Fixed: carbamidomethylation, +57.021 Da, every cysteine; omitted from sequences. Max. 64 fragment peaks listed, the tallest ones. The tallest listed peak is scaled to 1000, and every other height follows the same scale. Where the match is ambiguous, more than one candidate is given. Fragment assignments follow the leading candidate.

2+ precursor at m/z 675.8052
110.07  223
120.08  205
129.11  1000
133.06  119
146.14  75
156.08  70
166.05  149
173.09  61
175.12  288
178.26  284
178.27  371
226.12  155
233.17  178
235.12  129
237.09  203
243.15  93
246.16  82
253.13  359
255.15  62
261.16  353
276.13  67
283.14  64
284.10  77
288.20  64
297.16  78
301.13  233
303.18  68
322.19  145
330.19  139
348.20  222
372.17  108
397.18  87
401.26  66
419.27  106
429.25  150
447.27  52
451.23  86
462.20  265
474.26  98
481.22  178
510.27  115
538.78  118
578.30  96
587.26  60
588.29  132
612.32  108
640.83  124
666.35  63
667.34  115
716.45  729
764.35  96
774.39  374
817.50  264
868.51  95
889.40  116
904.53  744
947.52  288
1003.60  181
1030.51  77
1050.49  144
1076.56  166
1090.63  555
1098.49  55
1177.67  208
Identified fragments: 156.08 (y1 +H), 253.13 (y2 +P), 481.22 (y4 +PM), 764.35 (y6 +PW), 1050.49 (y9 +ASQ), 301.13 (b2 +YH), 372.17 (b3 +A), 587.26 (b5 +SQ), 1098.49 (b9), 235.12 (y2-H2O), 110.07 (immonium H)
Top hit: YHASQPWPMPH (prob. 80%)
Neutral mass: 1349.596 Da

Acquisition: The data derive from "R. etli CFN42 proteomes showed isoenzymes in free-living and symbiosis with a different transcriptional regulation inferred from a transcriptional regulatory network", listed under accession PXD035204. This sample is of Rhizobium etli CFN 42 origin. Sample details: strain: CFN42; material: free-living cells; setting: free-living culture; time: 6 h growth; medium: minimal medium with ammonium chloride and succinate. The peptides come from proteins digested with trypsin. Peptides were fragmented with HCD and the spectra were recorded on LTQ.